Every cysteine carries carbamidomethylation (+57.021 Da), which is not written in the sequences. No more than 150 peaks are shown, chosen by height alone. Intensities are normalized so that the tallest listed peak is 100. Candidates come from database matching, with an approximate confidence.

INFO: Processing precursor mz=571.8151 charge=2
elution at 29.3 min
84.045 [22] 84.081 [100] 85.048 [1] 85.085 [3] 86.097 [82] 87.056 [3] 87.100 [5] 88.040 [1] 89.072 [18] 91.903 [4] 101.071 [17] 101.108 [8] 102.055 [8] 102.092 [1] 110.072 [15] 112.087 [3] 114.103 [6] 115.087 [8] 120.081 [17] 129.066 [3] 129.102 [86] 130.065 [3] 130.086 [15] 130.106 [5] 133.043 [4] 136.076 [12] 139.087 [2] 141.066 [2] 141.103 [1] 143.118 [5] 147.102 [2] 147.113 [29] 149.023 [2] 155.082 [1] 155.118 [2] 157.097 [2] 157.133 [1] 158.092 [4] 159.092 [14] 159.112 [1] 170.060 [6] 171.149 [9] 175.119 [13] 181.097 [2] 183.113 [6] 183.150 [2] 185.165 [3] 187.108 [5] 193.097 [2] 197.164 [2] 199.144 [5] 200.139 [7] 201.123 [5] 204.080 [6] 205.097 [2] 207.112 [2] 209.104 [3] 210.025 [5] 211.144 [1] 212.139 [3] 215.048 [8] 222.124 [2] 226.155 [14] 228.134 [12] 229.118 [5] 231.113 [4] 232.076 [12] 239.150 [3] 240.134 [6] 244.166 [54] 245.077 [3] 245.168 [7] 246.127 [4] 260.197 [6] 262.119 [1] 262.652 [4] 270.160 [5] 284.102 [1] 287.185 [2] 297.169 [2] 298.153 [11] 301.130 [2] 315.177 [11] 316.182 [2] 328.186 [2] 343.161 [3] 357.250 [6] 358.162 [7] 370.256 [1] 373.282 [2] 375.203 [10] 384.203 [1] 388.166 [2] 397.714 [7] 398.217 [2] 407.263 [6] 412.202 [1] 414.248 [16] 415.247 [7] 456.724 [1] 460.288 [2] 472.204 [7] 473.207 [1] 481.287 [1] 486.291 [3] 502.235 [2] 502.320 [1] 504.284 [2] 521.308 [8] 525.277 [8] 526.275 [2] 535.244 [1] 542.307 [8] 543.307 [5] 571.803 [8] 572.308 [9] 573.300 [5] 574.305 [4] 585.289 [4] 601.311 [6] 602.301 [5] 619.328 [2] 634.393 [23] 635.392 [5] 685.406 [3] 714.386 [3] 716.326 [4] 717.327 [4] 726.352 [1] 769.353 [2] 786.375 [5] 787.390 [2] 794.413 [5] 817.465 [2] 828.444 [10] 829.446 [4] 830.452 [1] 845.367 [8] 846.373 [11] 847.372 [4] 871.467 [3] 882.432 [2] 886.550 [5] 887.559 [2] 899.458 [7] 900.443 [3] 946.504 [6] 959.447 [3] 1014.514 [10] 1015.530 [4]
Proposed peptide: KWNLDELPK (confidence 0.99)
PTMs: none
Calculated monoisotopic mass: 1141.6132 Da
Matched intensity: 54%
Bond coverage: 7 of 8
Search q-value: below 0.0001
Protein match: Probable ATP-dependent RNA helicase DDX5 (DDX5, P17844)
Position in protein: 45-53
Observed mass: 1141.616 Da
Annotated peaks: y1 (147.113), y2 (244.166), y3 (357.250), y4 (486.291), y5 (601.311), y7 (828.444), y8 (1014.514), b2 (315.177), b4 (542.307), b6 (786.375), b7 (899.458), y1-H2O (129.102), y1-NH3 (130.086), y2-H2O (226.155), b2-H2O (297.169), b2-NH3 (298.153), b3-NH3 (412.202), b4-NH3 (525.277), b4-H2O++ (262.652), b6-NH3 (769.353), b7-NH3 (882.432), a1 (101.108), a2 (287.185), a7 (871.467), internal NLD (343.161), internal LDE (358.162), internal NLDE (472.204), imm E-H2O (84.045), imm K-NH3 (84.081), imm L/I (86.097), imm N (87.056), imm D (88.040), imm E (102.055), imm W (159.092), imm E-H2O M+1 (85.048), imm K-NH3 M+1 (85.085), imm L/I M+1 (87.100), y1-H2O M+1 (130.106), y2 M+1 (245.168), b2 M+1 (316.182), internal NLDE M+1 (473.207), b4-NH3 M+1 (526.275), b4 M+1 (543.307), y7 M+1 (829.446), y7 M+2 (830.452)

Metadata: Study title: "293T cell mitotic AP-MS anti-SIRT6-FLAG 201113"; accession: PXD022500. Sampled organism(s): Homo sapiens. Sample details: strain: HEK293T; material: cells; treatment: paclitaxel (mitotic arrest); time: mitosis; medium: DMEM with 10% fetal bovine serum; extract: anti-FLAG immunoprecipitation, in-gel digest. The protease here was trypsin. MS/MS on Q Exactive HF, fragmentation by HCD.